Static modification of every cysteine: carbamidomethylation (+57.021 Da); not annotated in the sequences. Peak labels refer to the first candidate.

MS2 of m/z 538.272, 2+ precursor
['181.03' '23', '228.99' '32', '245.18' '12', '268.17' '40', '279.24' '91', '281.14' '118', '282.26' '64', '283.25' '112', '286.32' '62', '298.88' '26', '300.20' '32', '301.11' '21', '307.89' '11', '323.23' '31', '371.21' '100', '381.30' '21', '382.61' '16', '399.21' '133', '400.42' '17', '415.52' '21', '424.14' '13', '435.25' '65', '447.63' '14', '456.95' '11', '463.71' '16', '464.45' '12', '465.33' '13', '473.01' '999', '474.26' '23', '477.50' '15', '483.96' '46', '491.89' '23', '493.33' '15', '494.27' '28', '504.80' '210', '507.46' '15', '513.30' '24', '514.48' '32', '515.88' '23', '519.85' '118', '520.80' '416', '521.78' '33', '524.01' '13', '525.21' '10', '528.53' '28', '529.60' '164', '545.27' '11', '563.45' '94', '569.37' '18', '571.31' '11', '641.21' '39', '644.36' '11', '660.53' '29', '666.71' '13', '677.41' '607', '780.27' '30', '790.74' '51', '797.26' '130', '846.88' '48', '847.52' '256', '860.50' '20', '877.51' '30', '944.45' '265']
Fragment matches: 279.24 y2; 435.25 y3; 563.45 y4; 677.41 y5; 847.52 y7; 944.45 y8; 473.01 y8++; 228.99 b2; 286.32 b3; 399.21 b4; 513.30 b5; 641.21 b6; 797.26 b7; 268.17 b3-H2O; 381.30 b4-H2O; 877.51 b8-NH3; 371.21 a4; 529.60 precursor-H2O++
Likeliest peptide: MPGINQRPY
Confidence: very strong
Alternative assignments: -
Molecular formula: C47H74N14O13S | Calculated monoisotopic mass: 1074.5280 Da | Matched intensity: 63% | Cleavages seen: 7 of 8 | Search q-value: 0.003 | Protein's organism: Nephila pilipes

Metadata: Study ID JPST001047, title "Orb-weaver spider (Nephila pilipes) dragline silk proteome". Source species: Nephila pilipes. Experimental condition: material: dragline silk. Digest: trypsin. Acquisition instrument: LTQ Orbitrap. Fragment tolerance: 0.5 m/z.